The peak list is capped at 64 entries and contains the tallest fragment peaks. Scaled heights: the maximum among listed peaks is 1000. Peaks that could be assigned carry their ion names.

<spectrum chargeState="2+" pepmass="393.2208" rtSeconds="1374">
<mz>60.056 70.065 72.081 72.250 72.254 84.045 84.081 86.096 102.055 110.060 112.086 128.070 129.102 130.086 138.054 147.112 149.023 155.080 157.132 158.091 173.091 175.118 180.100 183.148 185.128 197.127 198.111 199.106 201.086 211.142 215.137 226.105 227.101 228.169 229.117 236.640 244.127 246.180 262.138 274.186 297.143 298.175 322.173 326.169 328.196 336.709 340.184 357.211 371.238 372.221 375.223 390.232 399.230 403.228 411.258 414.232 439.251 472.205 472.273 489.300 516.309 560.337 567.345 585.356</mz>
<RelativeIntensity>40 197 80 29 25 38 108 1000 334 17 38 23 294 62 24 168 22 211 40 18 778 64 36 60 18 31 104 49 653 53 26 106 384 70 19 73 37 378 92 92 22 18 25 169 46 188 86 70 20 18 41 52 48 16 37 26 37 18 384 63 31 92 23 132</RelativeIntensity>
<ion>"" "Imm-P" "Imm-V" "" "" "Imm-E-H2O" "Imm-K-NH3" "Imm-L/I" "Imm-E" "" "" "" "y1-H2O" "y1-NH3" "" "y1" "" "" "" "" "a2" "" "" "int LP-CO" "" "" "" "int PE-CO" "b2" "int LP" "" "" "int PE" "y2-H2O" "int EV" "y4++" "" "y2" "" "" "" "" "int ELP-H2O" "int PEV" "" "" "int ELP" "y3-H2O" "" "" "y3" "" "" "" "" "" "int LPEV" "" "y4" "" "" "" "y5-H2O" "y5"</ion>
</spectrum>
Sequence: AELPEVK 99%
Formula: C35H60N8O12
Bond coverage: 5 of 6
Source protein: Heat shock protein, Hsp20 family (NITMOv2_2089, A0A0K2GC20)
Residues: 58-64
Protein's organism: Nitrospira moscoviensis
Precursor neutral mass: 784.427 Da
Residues whose order the peaks leave open: A1-E2

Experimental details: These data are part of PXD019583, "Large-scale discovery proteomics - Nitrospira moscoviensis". This sample is of Nitrospira moscoviensis origin. Experimental condition: run type: fraction series; strain: M-1; genome: NZ_CP011801.1; material: cells; medium: NOB mineral salts medium with nitrite; setting: membrane bioreactor, steady state; extract: soluble protein fraction, high pH reversed-phase fractionated; fraction: high pH fraction 1. The enzyme used for digestion was trypsin. The mass spectrometer was Q Exactive.